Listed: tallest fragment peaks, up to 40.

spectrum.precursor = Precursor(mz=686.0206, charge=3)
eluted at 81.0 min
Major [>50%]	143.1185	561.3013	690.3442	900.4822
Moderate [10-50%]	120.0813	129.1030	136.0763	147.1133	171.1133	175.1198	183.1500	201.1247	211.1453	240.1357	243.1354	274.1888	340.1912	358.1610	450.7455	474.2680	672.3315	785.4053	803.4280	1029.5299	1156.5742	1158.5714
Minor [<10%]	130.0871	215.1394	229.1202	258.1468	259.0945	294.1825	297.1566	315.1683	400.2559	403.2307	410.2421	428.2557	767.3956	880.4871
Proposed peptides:
1) GIGSLIEDLEEPLESAEVR - 0.99
Formula: C88H146N22O34 | Intensity explained: 87% | Cleavages seen: 14 of 18 | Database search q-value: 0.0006 | Specificity: one end was not made by the enzyme | Stretches of unproven order: G1-I2, G3-S4, I6-D8
Fragment annotation:
mz,ion
143.1185,a(2)
171.1133,b(2)
175.1198,y(1)
183.1500,int(PL-CO)
201.1247,int(SL)
211.1453,int(PL)
215.1394,int(IE-CO)
229.1202,int(DL)
240.1357,int(IGS-H2O)
243.1354,int(IE)
258.1468,int(IGS)
259.0945,int(EE)
274.1888,y(2)
297.1566,b(4)-H2O
315.1683,b(4)
358.1610,int(IED)
400.2559,a(5)
403.2307,y(3)
410.2421,b(5)-H2O
428.2557,b(5)
450.7455,y(8) 2+
474.2680,y(4)
561.3013,y(5)
672.3315,y(6)-H2O
690.3442,y(6)
767.3956,b(8)-H2O
785.4053,b(8)
803.4280,y(7)
880.4871,b(9)-H2O
900.4822,y(8)
1029.5299,y(9)
1156.5742,b(11)
1158.5714,y(10)

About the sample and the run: Protease: trypsin. Tandem mass spectra were obtained by HCD.